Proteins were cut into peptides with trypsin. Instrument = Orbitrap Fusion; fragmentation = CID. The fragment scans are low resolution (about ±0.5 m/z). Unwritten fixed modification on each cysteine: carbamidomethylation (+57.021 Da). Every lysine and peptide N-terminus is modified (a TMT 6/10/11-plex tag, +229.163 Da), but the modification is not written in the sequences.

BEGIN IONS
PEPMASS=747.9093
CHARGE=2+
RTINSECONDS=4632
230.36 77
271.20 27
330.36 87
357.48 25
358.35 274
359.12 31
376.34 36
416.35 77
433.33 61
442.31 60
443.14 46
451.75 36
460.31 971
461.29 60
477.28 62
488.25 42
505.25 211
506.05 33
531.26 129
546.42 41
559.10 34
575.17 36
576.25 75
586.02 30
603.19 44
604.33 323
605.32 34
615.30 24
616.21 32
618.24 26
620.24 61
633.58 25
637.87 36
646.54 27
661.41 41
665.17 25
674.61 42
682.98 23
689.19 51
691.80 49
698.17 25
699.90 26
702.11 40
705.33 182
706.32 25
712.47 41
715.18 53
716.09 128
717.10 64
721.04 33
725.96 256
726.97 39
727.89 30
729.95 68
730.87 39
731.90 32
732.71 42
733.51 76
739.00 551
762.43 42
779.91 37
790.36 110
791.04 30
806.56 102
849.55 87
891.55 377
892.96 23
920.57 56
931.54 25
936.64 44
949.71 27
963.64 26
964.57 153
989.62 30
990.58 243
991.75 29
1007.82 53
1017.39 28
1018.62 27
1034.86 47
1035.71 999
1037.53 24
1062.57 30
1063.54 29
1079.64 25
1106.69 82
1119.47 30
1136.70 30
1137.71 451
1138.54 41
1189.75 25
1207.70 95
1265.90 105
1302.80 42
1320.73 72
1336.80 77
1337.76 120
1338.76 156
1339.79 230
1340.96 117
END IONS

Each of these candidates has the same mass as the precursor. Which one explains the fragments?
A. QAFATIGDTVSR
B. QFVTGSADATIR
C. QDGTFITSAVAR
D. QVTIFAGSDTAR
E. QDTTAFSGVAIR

(B)
Ion matches (b and y): 5 for A, 19 for B, 9 for C, 3 for D and 9 for E.

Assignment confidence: very strong
Assignments: b8 (1035.71), y4 (460.31), precursor-H2O++ (739.00), y11 (1137.71), y9 (891.55), b3 (604.33), b1 (358.35), y10 (990.58), b2 (505.25), b4 (705.33), y8 (790.36), b10 (1207.70), b6 (849.55), a1 (330.36), b9 (1106.69), y7 (733.51), b11 (1320.73), y4 isotope (461.29), y4-H2O (442.31), b7 (920.57), b2-NH3 (488.25), b11-H2O (1302.80), b5 (762.43), y11 isotope (1138.54), b3 isotope (605.32), y10 isotope (991.75), b4 isotope (706.32), b10-H2O (1189.75)